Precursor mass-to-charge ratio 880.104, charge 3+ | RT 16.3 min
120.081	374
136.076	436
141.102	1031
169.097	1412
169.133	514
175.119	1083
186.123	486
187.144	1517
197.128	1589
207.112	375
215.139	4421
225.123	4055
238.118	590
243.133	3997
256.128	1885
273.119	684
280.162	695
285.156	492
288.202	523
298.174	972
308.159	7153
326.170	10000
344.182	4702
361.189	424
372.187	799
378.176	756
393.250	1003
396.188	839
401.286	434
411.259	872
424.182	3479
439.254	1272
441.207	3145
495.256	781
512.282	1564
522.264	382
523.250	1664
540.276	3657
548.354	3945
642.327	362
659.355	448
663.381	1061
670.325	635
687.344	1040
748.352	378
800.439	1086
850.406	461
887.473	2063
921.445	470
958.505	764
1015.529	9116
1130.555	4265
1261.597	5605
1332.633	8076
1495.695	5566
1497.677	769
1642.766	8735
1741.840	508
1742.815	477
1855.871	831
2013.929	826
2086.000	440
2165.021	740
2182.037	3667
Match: ELTIPASANVFYAMDGASHDFLLR - confident, 99%
Molecular formula: C119H180N30O36S
Theoretical neutral mass: 2637.2897 Da
Explained intensity: 77%
Observed mass: 2637.290 Da
What each peak is: 175.119 y1, 288.202 y2, 401.286 y3, 548.354 y4, 663.381 y5, 800.439 y6, 887.473 y7, 958.505 y8, 1015.529 y9, 1130.555 y10, 1261.597 y11, 1332.633 y12, 1495.695 y13, 748.352 y13++, 1642.766 y14, 1741.840 y15, 1855.871 y16, 2013.929 y18, 2182.037 y20, 243.133 b2, 344.182 b3, 2165.021 y20-NH3, 225.123 b2-H2O, 326.170 b3-H2O, 439.254 b4-H2O, 215.139 a2, 141.102 internal PA-CO, 169.097 internal PA, 238.118 internal PAS-H2O, 256.128 internal PAS, 273.119 internal SAN, 285.156 internal ANV, 372.187 internal SANV, 441.207 internal PASAN, 540.276 internal PASANV, 120.081 immonium F, 136.076 immonium Y

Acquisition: The sample: material: cells. The digesting enzyme was trypsin. Data were collected on Orbitrap Fusion Lumos.